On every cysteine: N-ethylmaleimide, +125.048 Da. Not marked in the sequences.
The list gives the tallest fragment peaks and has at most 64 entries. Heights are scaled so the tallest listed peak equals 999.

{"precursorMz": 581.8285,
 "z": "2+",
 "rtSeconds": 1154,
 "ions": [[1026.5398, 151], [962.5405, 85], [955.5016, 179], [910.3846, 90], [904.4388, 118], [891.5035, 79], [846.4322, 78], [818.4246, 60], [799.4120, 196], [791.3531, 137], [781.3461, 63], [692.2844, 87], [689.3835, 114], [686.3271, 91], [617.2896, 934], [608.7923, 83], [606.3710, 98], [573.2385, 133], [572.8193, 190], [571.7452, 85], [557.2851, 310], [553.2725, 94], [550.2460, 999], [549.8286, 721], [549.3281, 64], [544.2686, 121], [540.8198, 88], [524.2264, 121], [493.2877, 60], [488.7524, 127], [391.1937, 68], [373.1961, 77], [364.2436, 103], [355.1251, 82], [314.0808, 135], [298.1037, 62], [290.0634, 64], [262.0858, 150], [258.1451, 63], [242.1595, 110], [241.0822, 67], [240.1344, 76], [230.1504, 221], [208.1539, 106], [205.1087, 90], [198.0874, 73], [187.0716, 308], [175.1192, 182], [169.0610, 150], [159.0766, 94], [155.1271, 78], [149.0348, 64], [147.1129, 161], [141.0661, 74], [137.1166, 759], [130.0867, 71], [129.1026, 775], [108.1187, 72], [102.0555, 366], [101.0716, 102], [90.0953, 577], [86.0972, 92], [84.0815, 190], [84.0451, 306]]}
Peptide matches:
1) K(+8.01)AGVLEPAM(+15.99)SK(+8.01) (confidence 90%)
Formula: C37[13C]12H87N9[15N]4O16S | Calculated monoisotopic mass: 1161.6398 Da | Cleavages seen: 7 of 10 | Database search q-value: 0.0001 | Protein: T-complex protein 1 subunit alpha (CCT1, P12613) | Position in protein: 503-513 | Order taken from the database: G3-V4, P7-M9
Peak assignments:
137.12 y1-H2O+
549.83 precursor-CH4SO++
102.06 imm. E
557.29 y5+
84.05 imm. E-H2O
799.41 y7+
572.82 precursor-H2O++
955.50 y9+
1026.54 y10+
242.16 y2+
208.15 b2+
364.24 b4+
606.37 b6+
86.10 imm. L/I
686.33 y6+
962.54 y10-CH4SO+
891.50 y9-CH4SO+
155.13 y1+
493.29 y5-CH4SO+

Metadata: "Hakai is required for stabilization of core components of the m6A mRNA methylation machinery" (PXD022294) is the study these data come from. This sample is of Drosophila melanogaster origin. The protein sample was treated with trypsin for digestion. Mass spectrometer Q Exactive Plus, fragmentation HCD.